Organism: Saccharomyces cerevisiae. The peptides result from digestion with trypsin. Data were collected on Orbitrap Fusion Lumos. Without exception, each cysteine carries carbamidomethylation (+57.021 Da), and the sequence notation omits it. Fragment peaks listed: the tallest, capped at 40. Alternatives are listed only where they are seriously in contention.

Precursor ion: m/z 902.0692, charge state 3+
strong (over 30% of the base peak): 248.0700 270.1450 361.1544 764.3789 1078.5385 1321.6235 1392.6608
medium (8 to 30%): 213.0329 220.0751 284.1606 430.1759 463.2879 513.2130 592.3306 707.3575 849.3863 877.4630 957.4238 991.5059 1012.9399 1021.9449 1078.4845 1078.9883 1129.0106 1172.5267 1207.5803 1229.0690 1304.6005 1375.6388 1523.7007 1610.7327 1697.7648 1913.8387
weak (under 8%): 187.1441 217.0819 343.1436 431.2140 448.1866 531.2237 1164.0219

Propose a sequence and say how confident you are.
SCLSTIESESSMANESNIGDESTKK (0.99)

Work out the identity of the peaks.
463.2879 is y4, 592.3306 is y5, 707.3575 is y6, 764.3789 is y7, 877.4630 is y8, 991.5059 is y9, 1078.5385 is y10, 1207.5803 is y11, 1321.6235 is y12, 1392.6608 is y13, 1523.7007 is y14, 1610.7327 is y15, 1697.7648 is y16, 849.3863 is y16(2+), 1913.8387 is y18, 957.4238 is y18(2+), 1021.9449 is y19(2+), 1078.4845 is y20(2+), 1129.0106 is y21(2+), 1172.5267 is y22(2+), 1229.0690 is y23(2+), 248.0700 is b2, 361.1544 is b3, 448.1866 is b4, 1304.6005 is y12-NH3, 1375.6388 is y13-NH3, 1012.9399 is y19-H2O(2+), 1164.0219 is y22-NH3(2+), 343.1436 is b3-H2O, 430.1759 is b4-H2O, 531.2237 is b5-H2O, 220.0751 is a2, 217.0819 is internal ES, 431.2140 is internal STIE, 1078.9883 is y20(2+) iso1